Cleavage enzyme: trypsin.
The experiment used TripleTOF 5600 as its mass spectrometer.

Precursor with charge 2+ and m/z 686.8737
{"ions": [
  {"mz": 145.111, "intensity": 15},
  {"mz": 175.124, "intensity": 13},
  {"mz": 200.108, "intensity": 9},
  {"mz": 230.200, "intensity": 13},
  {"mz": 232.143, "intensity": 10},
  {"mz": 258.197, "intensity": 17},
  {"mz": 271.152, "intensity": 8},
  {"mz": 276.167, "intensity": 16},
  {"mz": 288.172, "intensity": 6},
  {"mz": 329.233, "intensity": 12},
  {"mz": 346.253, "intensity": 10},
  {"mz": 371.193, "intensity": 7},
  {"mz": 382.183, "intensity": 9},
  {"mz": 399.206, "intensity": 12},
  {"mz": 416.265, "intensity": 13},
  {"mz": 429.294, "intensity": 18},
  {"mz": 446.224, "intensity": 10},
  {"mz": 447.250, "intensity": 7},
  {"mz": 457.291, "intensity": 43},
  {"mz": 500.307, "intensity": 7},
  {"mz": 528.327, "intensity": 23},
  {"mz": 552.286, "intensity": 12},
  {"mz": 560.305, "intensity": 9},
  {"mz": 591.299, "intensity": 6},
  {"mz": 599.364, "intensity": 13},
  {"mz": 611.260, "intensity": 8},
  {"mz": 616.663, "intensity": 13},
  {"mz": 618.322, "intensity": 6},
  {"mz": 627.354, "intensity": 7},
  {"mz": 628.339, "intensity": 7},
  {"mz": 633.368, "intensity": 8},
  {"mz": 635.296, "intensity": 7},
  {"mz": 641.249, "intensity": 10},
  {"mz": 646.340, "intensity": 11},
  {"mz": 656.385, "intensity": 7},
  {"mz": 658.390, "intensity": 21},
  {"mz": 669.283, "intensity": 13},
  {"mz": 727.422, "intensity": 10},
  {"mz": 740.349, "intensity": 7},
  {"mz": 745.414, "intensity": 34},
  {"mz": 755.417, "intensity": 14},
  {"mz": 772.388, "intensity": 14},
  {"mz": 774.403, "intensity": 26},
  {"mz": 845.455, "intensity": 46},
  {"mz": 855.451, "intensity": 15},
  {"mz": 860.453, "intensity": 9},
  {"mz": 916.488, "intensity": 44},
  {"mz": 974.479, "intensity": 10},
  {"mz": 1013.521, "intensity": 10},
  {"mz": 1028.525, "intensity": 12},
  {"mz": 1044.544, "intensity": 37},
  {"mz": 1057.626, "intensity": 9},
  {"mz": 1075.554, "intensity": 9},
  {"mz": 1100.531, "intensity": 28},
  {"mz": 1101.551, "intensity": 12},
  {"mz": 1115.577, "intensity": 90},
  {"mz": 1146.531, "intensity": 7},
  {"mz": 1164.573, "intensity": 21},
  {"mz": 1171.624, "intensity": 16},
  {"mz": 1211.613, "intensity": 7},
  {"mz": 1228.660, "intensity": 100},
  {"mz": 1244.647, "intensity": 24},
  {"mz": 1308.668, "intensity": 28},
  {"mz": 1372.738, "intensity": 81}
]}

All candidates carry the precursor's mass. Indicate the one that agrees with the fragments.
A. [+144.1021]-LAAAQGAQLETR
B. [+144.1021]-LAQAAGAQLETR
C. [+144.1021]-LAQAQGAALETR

Answer: B
b and y ions matched to peaks: 10 for A, 14 for B and 10 for C.

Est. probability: 0.99
Fragment matches: 145.111 [cleaved tag] | 230.200 [a1] | 258.197 [b1] | 276.167 [y2] | 329.233 [b2] | 371.193 [internal QLE] | 429.294 [a3] | 457.291 [b3] | 528.327 [b4] | 599.364 [b5] | 628.339 [y5-H2O] | 646.340 [y5] | 656.385 [b6] | 727.422 [b7] | 774.403 [y7] | 845.455 [y8] | 916.488 [y9] | 1044.544 [y10] | 1115.577 [y11]